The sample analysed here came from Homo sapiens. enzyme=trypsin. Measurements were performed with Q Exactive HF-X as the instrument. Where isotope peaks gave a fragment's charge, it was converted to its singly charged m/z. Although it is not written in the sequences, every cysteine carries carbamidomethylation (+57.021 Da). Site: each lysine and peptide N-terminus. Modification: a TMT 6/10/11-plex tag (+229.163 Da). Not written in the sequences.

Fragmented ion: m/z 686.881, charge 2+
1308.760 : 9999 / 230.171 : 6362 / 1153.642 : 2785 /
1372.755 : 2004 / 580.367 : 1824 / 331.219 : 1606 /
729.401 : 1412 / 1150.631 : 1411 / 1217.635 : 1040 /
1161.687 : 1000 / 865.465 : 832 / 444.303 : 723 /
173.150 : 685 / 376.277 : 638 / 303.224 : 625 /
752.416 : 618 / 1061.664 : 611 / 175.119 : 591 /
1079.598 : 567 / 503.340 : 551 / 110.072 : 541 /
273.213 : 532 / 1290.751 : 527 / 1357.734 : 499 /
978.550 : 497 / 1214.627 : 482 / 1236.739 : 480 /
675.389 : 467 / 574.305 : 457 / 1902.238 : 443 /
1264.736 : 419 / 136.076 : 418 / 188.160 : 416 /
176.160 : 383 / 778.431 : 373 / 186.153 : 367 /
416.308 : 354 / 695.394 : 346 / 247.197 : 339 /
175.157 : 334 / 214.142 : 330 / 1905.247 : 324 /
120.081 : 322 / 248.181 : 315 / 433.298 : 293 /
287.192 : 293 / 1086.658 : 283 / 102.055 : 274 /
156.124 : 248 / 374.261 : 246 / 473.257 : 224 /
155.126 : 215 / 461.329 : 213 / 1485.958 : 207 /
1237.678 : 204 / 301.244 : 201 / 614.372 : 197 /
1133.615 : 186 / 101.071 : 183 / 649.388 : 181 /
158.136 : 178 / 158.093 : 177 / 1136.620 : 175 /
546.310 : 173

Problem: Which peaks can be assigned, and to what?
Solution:
imm. F: 120.081
whole tag: 230.171
a1: 303.224
b1: 331.219
a2: 416.308
b2: 444.303
a3: 503.340
y3: 580.367
b4-CH4SO: 614.372
y4: 695.394
b5-CH4SO: 729.401
y5-CH4SO: 778.431
y6-CH4SO: 865.465
y7-CH4SO: 978.550
b6-CH4SO: 1086.658
prec: 1372.755

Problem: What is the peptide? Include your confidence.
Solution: TLSM[+15.9949]DKGF
Est. probability: 0.99